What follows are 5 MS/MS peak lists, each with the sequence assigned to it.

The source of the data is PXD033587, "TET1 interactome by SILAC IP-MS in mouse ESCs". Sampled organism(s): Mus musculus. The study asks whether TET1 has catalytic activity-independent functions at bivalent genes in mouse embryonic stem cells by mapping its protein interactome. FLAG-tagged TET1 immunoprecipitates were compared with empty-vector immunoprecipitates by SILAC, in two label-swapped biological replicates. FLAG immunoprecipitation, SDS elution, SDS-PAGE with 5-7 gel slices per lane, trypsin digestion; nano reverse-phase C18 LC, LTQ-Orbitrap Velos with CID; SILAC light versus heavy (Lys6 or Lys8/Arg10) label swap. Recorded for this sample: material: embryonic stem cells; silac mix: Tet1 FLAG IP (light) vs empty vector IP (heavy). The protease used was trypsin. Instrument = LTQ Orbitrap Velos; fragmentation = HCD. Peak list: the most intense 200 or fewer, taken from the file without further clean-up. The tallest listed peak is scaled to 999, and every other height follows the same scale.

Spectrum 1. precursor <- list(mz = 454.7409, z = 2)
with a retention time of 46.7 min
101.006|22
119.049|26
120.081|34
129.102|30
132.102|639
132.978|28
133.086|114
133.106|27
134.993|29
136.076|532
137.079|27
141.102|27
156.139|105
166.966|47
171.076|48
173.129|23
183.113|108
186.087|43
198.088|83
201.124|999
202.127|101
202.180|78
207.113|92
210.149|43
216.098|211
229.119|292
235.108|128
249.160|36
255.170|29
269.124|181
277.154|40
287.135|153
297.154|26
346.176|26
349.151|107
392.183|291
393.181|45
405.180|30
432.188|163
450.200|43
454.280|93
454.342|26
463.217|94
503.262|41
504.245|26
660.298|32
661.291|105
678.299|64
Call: SLSFENVI 0.90
PTMs: none
Species: Mus musculus
Precursor neutral mass: 907.467 Da
Peak assignments:
- y1+, 132.102
- b2+, 201.124
- b6+, 678.299
- b2-H2O+, 183.113
- b6-H2O+, 660.298
- b6-NH3+, 661.291
- a2+, 173.129
- Imm-F, 120.081
- y1+ 13C, 133.106
- b2+ 13C, 202.127

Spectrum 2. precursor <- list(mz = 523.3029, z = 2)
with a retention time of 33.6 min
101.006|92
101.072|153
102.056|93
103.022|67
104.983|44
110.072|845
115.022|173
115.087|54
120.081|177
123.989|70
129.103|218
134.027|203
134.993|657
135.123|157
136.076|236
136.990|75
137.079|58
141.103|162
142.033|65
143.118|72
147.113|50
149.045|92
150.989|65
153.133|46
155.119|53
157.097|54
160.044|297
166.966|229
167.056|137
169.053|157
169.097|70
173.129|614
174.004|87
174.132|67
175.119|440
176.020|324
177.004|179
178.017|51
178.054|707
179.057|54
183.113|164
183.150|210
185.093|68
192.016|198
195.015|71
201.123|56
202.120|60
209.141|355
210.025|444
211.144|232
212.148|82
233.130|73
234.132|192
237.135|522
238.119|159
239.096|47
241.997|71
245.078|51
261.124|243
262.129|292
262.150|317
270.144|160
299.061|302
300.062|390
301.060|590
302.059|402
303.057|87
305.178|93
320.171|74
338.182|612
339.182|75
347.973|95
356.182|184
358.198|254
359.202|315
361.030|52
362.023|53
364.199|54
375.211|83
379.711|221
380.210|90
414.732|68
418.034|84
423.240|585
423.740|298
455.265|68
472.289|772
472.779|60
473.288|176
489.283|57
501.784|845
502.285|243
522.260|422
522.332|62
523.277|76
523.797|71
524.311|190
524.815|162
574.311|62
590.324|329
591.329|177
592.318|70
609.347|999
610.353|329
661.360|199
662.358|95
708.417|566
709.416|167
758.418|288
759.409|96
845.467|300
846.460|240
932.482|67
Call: TVHVHPLSR 0.90
PTMs: none
Species: Mus musculus
Precursor neutral mass: 1044.591 Da
Peak assignments:
- y1+, 175.119
- y2+, 262.150
- y4+, 472.289
- y5+, 609.347
- y5++, 305.178
- y6+, 708.417
- y7+, 845.467
- y7++, 423.240
- y8++, 472.779
- b2+, 201.123
- b3+, 338.182
- b5+, 574.311
- y4-NH3+, 455.265
- y5-NH3+, 592.318
- y7-NH3++, 414.732
- b2-H2O+, 183.113
- b3-H2O+, 320.171
- a2+, 173.129
- Imm-H, 110.072
- a2+ 13C, 174.132
- b3+ 13C, 339.182
- y7++ 13C, 423.740
- y4+ 13C, 473.288
- y5+ 13C, 610.353
- y6+ 13C, 709.416

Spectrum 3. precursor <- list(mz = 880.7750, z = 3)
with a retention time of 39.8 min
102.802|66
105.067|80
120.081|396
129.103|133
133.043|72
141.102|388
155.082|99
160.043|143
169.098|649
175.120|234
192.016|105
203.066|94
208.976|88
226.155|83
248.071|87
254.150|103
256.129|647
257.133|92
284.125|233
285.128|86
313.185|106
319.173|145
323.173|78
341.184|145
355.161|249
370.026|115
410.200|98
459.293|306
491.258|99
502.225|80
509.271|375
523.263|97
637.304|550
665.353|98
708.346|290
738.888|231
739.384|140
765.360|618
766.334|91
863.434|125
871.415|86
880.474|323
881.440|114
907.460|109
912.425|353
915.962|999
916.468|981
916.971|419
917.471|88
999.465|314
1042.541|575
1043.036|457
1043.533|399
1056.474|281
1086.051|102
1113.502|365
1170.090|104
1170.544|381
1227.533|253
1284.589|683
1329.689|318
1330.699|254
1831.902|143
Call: DSVPASPGVPAADFPAETEQSKPSKK 0.90
PTMs: none
Species: Mus musculus
Precursor neutral mass: 2639.303 Da
Peak assignments:
- y4+, 459.293
- y12+, 1329.689
- y12++, 665.353
- y13++, 738.888
- y17++, 915.962
- y20++, 1042.541
- y21++, 1086.051
- y23++, 1170.090
- b2+, 203.066
- b10+, 907.460
- y1-H2O+, 129.103
- b3-H2O+, 284.125
- PGV internal, 254.150
- PAS internal, 256.129
- SKP internal, 313.185
- SPGV internal, 341.184
- PAAD internal, 355.161
- PASPG internal, 410.200
- PAADF internal, 502.225
- PASPGV internal, 509.271
- Imm-F, 120.081
- PAS internal 13C, 257.133
- b3-H2O+ 13C, 285.128
- y13++ 13C, 739.384
- y17++ 13C, 916.468
- y17++ 13C2, 916.971
- y17++ 13C3, 917.471
- y20++ 13C, 1043.036
- y20++ 13C2, 1043.533
- y12+ 13C, 1330.699

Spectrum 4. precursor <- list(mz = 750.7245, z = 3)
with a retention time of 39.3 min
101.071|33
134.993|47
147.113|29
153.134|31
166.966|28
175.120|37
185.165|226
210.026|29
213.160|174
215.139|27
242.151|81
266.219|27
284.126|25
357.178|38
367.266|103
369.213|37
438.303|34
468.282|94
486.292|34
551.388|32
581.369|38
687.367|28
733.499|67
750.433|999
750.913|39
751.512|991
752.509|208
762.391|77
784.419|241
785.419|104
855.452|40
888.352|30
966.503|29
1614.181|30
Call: VILQDSAGPADSLQAPPKGEEK 0.90
PTMs: none
Species: Mus musculus
Precursor neutral mass: 2249.152 Da
Peak assignments:
- y1+, 147.113
- y6+, 687.367
- y8+, 855.452
- y15++, 762.391
- b2+, 213.160
- b8+, 784.419
- a2+, 185.165
- LQ internal, 242.151
- PAD internal, 284.126
- LQD internal, 357.178
- Imm-Q, 101.071
- b8+ 13C, 785.419

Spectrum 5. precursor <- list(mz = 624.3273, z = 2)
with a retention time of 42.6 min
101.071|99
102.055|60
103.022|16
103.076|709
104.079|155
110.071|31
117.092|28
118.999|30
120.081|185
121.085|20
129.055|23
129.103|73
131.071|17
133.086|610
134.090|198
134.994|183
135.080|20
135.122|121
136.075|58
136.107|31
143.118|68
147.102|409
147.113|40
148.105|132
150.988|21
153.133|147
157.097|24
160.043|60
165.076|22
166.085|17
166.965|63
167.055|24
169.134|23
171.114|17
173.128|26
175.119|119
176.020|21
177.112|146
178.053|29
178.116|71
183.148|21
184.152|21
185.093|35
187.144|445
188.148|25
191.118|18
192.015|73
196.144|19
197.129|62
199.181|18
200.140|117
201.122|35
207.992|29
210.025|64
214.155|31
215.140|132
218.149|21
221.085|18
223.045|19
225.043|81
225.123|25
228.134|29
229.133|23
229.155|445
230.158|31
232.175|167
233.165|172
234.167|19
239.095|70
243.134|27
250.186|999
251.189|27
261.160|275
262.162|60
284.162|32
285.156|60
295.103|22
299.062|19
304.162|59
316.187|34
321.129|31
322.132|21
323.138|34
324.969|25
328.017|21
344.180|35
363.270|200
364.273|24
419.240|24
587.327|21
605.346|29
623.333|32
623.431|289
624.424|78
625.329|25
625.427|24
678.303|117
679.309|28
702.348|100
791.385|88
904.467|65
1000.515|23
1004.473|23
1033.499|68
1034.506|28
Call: TLELISTEGER 0.90
PTMs: none
Species: Mus musculus
Precursor neutral mass: 1246.640 Da
Peak assignments:
- y1+, 175.119
- y2+, 304.162
- y6+, 678.303
- y7+, 791.385
- y8+, 904.467
- y9+, 1033.499
- b2+, 215.140
- b3+, 344.180
- b2-H2O+, 197.129
- a2+, 187.144
- a3+, 316.187
- Imm-E, 102.055
- a2+ 13C, 188.148
- y6+ 13C, 679.309
- y9+ 13C, 1034.506